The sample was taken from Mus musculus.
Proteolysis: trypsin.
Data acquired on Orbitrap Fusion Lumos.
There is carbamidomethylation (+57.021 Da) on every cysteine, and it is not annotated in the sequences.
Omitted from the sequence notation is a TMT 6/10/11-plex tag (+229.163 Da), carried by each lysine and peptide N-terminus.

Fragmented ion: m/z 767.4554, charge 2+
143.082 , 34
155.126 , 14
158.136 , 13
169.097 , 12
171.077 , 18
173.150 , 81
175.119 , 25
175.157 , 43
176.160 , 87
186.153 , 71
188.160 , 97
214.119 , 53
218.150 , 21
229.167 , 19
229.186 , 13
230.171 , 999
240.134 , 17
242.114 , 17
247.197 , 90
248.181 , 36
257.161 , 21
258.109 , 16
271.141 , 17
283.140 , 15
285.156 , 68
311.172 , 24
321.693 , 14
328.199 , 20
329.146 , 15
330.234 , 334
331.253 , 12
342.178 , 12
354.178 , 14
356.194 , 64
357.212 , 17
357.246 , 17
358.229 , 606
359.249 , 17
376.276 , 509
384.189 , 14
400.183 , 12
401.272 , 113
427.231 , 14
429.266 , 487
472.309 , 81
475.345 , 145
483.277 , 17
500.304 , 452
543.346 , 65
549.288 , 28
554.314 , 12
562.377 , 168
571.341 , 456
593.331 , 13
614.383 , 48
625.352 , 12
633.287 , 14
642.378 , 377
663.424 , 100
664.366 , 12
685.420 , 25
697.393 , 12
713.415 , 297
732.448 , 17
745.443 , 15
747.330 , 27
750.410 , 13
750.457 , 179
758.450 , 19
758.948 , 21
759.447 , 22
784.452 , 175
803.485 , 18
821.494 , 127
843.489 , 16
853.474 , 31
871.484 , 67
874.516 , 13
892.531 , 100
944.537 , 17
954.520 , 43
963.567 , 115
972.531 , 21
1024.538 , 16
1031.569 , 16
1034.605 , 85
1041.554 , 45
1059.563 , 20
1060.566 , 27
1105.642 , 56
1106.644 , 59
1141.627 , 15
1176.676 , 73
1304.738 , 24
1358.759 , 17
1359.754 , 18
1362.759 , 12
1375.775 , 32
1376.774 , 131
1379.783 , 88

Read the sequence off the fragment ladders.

The precursor m/z of 767.4554 at charge 2+ translates to a neutral mass of 1532.896 Da.

y series from the C-terminal end, starting value H2O + H+ (19.018):
y1 376.276: +357.258 = K(+229.16)
y2 475.345: +99.069 = V
y3 562.377: +87.032 = S
y4 663.424: +101.047 = T
y5 750.457: +87.033 = S
y6 821.494: +71.037 = A
y7 892.531: +71.037 = A
y8 963.567: +71.036 = A
y9 1034.605: +71.038 = A
y10 1105.642: +71.037 = A
y11 1176.676: +71.034 = A
Remainder from the last y ion to MH+: 357.23 = Q with the terminal +229.16

b series from the N-terminal end, starting value H+ (1.007):
b1 358.229: +357.222 = Q with the terminal +229.16
b2 429.266: +71.037 = A
b3 500.304: +71.038 = A
b4 571.341: +71.037 = A
b5 642.378: +71.037 = A
b6 713.415: +71.037 = A
b7 784.452: +71.037 = A
b8 871.484: +87.032 = S
b9 972.531: +101.047 = T
b10 1059.563: +87.032 = S
Beyond the last b ion, up to the whole peptide (MH+, less water): 456.33 = a gap that fits K(+229.16) + V (order open)

The peptide in the match is QAAAAAASTSVK, at 1532.893 Da by calculation.

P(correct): 0.99
Ion assignments:
143.082 → internal AA
214.119 → internal AAA
230.171 → tag ion
285.156 → internal AAAA
330.234 → a1
358.229 → b1
359.249 → y1-NH3
376.276 → y1
401.272 → a2
429.266 → b2
472.309 → a3
475.345 → y2
483.277 → b3-NH3
500.304 → b3
543.346 → a4
554.314 → b4-NH3
562.377 → y3
571.341 → b4
614.383 → a5
625.352 → b5-NH3
642.378 → b5
663.424 → y4
685.420 → a6
713.415 → b6
732.448 → y5-H2O
750.457 → y5
758.450 → parent-H2O++
758.948 → parent-NH3++
759.447 → parent-NH3++ 13C
784.452 → b7
803.485 → y6-H2O
821.494 → y6
843.489 → a8
853.474 → b8-H2O
871.484 → b8
874.516 → y7-H2O
892.531 → y7
944.537 → a9
954.520 → b9-H2O
963.567 → y8
972.531 → b9
1031.569 → a10
1034.605 → y9
1041.554 → b10-H2O
1059.563 → b10
1105.642 → y10
1106.644 → y10 13C
1176.676 → y11